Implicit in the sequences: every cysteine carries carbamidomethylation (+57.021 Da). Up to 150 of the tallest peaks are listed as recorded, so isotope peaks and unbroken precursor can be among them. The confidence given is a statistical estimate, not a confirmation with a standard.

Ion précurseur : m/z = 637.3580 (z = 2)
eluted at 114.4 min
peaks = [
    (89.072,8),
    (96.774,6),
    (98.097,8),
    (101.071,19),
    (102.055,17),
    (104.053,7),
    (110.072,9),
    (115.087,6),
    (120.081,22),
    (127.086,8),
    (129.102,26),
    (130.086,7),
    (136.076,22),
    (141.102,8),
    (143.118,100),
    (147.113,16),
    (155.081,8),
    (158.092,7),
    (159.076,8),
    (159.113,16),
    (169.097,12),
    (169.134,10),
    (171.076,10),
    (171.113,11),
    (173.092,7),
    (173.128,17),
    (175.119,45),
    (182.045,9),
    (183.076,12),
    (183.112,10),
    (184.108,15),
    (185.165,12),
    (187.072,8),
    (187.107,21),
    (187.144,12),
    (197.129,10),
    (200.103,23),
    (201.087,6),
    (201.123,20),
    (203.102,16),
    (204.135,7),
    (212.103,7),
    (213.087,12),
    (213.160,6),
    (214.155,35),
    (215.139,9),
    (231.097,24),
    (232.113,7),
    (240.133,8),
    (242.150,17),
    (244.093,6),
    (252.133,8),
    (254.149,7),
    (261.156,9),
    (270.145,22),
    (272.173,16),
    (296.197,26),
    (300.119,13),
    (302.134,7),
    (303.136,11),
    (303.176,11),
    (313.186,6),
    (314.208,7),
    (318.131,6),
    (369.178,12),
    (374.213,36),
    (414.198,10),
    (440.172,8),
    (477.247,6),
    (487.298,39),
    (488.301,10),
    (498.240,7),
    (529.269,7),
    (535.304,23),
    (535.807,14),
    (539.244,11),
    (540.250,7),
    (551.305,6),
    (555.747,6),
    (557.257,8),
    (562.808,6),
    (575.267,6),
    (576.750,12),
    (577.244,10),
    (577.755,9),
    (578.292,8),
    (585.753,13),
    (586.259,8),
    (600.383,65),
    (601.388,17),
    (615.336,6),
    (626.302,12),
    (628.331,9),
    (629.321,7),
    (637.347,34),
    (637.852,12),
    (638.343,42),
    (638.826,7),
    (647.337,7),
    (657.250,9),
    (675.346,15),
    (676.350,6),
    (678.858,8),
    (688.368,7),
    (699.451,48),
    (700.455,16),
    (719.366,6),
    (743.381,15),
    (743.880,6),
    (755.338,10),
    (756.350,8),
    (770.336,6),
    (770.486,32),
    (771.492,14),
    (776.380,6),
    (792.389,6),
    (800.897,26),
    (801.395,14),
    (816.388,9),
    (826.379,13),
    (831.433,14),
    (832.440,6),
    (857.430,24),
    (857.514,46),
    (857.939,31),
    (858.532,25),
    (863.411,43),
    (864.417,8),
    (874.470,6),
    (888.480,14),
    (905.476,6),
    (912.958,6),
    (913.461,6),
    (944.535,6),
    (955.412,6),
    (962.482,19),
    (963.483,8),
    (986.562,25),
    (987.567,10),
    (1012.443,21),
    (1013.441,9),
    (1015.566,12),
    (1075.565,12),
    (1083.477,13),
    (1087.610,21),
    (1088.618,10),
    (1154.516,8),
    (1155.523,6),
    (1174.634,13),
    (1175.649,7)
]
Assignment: VSTESAVLLAQR [99%]
Molecular formula: C54H96N16O19
Precursor mass error: -1.8 ppm
Matched intensity: 31%
Cleavages seen: 11 of 11
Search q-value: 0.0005
Precursor neutral mass: 1272.701 Da
Identified fragments: {"101.071": "imm(Q)", "102.055": "imm(E)", "158.092": "y1-NH3", "159.113": "a2", "169.097": "b2-H2O", "175.119": "y1", "187.107": "b2", "270.145": "b3-H2O", "300.119": "STE-H2O internal", "303.176": "y2", "313.186": "LAQ internal", "318.131": "STE internal", "374.213": "y3", "487.298": "y4", "488.301": "y4 13C", "535.304": "y10-H2O 2+", "535.807": "y10-H2O 2+ 13C", "557.257": "b6-H2O", "575.267": "b6", "600.383": "y5", "601.388": "y5 13C", "699.451": "y6", "700.455": "y6 13C", "770.486": "y7", "771.492": "y7 13C", "857.514": "y8", "986.562": "y9", "987.567": "y9 13C", "1087.610": "y10", "1088.618": "y10 13C", "1174.634": "y11"}

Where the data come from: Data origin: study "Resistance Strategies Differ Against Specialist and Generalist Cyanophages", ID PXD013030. Sample details: organism: Synechococcus; treatment: cyanophage infection. Peptides were produced with trypsin as the protease. For these measurements the instrument was Q Exactive and fragmentation was done by HCD.